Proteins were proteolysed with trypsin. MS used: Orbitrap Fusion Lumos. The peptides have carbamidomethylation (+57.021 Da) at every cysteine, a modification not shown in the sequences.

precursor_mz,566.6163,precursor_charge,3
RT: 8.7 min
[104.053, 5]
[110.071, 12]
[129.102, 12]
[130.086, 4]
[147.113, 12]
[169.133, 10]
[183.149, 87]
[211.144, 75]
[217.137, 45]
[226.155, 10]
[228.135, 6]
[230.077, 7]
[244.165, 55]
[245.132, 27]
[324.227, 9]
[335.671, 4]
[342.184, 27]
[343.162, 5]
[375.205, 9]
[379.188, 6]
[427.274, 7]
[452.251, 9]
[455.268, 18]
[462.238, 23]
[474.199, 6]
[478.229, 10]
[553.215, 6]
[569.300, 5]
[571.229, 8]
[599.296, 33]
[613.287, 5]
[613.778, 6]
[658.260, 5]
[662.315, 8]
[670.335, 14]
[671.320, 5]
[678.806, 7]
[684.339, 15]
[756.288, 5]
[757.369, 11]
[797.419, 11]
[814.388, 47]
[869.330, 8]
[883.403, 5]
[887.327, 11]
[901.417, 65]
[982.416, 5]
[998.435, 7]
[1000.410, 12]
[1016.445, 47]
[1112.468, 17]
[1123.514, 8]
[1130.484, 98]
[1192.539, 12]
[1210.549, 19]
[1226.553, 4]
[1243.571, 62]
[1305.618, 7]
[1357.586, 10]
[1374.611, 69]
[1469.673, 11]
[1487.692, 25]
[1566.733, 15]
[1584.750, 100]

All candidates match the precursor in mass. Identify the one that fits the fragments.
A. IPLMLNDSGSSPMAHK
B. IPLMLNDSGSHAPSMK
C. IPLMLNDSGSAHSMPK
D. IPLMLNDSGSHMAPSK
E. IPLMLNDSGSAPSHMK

IPLMLNDSGSAHSMPK, labeled C. Matching b and y ions: 17 for A, 18 for B, 22 for C, 18 for D and 18 for E.

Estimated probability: 0.99
Ion assignments: y1 (147.113); y2 (244.165); y3 (375.205); y4 (462.238); y5 (599.296); y6 (670.335); y6 2+ (335.671); y7 (757.369); y7 2+ (379.188); y8 (814.388); y9 (901.417); y10 (1016.445); y11 (1130.484); y12 (1243.571); y13 (1374.611); y14 (1487.692); y15 (1584.750); b2 (211.144); b3 (324.227); b4 (455.268); b7 (797.419); b13 2+ (662.315); y1-H2O (129.102); y1-NH3 (130.086); y2-H2O (226.155); y9-H2O (883.403); y10-H2O (998.435); y11-H2O (1112.468); y12-NH3 (1226.553); y12-H2O 2+ (613.287); y12-NH3 2+ (613.778); y13-NH3 (1357.586); y13-H2O 2+ (678.806); y14-H2O (1469.673); y15-H2O (1566.733); b13-H2O (1305.618); a2 (183.149); a4 (427.274); LM-CO internal (217.137); LN internal (228.135); ND internal (230.077); LM internal (245.132); PLM internal (342.184); LND internal (343.162); MLND internal (474.199); PLMLND internal (684.339); M immonium (104.053); H immonium (110.071)